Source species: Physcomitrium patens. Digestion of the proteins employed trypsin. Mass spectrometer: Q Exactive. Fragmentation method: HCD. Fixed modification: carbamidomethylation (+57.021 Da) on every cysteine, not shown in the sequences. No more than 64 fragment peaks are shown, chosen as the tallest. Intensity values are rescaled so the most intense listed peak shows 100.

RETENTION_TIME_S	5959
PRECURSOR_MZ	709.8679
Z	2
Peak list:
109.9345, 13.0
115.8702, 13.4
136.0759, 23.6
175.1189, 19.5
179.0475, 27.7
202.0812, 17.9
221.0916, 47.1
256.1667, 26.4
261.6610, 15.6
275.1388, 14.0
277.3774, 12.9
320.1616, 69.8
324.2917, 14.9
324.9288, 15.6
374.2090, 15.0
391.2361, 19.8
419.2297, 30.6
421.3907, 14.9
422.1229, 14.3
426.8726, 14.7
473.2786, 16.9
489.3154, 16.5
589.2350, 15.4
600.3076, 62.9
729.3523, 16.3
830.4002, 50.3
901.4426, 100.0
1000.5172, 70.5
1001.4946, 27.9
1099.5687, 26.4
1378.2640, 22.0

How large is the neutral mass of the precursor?
Multiplying (m/z − 1.00728) by 2 gives a neutral mass of 1417.721 Da.

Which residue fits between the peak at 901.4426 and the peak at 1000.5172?
Observed difference: 99.0746. Matching residue: valine (V). Residue mass: 99.0684.

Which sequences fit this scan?
YGVVVATEGPEAAR (confidence 99%)

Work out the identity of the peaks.
y1 175.1189, y6 600.3076, y7 729.3523, y8 830.4002, y9 901.4426, y10 1000.5172, y11 1099.5687, b2 221.0916, b3 320.1616, b4 419.2297, a4 391.2361, int GVV 256.1667, imm Y 136.0759

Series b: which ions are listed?
b2, b3 and b4.

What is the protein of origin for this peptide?
Amine oxidase domain-containing protein (LOC112274656, A0A2K1L2B8), residues 365 to 378.

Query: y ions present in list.
y1, y6, y7, y8, y9, y10 and y11.

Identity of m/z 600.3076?
The ion y6 gives the peak at m/z 600.3076; it corresponds to the last 6 residues (GPEAAR), charge 1+.